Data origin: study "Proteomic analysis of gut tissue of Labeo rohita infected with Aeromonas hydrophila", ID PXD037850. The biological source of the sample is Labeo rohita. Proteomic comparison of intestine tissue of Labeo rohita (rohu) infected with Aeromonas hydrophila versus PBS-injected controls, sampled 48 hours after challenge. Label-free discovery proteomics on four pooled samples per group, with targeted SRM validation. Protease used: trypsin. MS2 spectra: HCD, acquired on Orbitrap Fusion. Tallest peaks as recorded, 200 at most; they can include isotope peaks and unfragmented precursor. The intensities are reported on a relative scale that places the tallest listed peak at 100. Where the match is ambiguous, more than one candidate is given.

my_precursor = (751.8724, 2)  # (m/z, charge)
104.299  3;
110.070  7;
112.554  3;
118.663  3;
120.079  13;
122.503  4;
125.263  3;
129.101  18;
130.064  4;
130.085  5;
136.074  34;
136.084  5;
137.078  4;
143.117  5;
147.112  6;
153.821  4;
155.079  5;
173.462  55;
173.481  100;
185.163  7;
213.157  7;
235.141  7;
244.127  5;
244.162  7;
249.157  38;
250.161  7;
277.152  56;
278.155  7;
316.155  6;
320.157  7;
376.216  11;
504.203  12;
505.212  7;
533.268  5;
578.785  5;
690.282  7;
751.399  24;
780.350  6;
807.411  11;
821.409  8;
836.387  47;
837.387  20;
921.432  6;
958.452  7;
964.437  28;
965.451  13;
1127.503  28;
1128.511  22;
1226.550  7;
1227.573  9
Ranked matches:
#1 YLVYGAPGAYDWK 99%
Mods: none | Theoretical neutral mass: 1501.7242 Da | Cleavages seen: 6 of 12 | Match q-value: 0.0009
Fragment assignments: 129.101 = y1-H2O; 130.085 = y1-NH3; 136.074 = imm. Y; 137.078 = imm. Y isotope; 147.112 = y1; 155.079 = internal-PG; 185.163 = internal-LV-CO; 213.157 = internal-LV; 249.157 = a2; 250.161 = a2 isotope; 277.152 = b2; 278.155 = b2 isotope; 320.157 = internal-VYG; 376.216 = b3; 504.203 = internal-PGAYD; 505.212 = internal-PGAYD isotope; 690.282 = internal-PGAYDW; 821.409 = b8; 836.387 = y7; 837.387 = y7 isotope; 964.437 = y9; 1127.503 = y10; 1128.511 = y10 isotope